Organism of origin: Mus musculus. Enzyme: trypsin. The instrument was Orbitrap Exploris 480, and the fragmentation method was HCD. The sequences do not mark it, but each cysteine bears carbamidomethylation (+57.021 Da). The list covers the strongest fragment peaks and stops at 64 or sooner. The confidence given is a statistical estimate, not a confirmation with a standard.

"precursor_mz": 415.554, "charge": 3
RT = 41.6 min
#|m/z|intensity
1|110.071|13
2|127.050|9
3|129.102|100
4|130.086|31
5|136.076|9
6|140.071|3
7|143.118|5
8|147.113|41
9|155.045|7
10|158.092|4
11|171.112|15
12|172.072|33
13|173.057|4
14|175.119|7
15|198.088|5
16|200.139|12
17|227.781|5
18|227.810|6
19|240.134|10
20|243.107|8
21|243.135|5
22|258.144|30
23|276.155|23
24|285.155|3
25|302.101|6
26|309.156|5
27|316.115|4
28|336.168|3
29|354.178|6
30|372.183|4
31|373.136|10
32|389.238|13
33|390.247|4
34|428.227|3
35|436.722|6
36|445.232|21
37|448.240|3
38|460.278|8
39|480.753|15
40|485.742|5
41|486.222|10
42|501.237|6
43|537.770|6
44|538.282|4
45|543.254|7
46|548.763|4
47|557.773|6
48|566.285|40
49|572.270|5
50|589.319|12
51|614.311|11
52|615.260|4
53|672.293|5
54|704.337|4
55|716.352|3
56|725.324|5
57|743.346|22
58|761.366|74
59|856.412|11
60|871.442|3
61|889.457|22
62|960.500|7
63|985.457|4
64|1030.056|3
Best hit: IGNAKGDEALEK
Est. probability: 0.99
Mods: none | Monoisotopic mass: 1243.6408 Da | Share of listed intensity explained: 73% | Bond coverage: 10 of 11 | Protein: Phosphoserine aminotransferase (Psat1, Q99K85) | Position in protein: 307-318 | Taxon: Mus musculus | Precursor neutral mass: 1243.640 Da | Residues whose order the peaks leave open: G6-D7
Annotated peaks: 147.113 (y1), 276.155 (y2), 389.238 (y3), 460.278 (y4), 589.319 (y5), 761.366 (y7), 889.457 (y8), 445.232 (y8(2+)), 960.500 (y9), 480.753 (y9(2+)), 537.770 (y10(2+)), 566.285 (y11(2+)), 171.112 (b2), 285.155 (b3), 856.412 (b9), 129.102 (y1-H2O), 130.086 (y1-NH3), 258.144 (y2-H2O), 372.183 (y7-H2O(2+)), 871.442 (y8-H2O), 436.722 (y8-NH3(2+)), 557.773 (y11-NH3(2+)), 143.118 (a2), 172.072 (internal GN), 173.057 (internal GD), 200.139 (internal AK), 243.107 (internal GNA), 243.135 (internal LE), 316.115 (internal DEA), 373.136 (internal GDEA)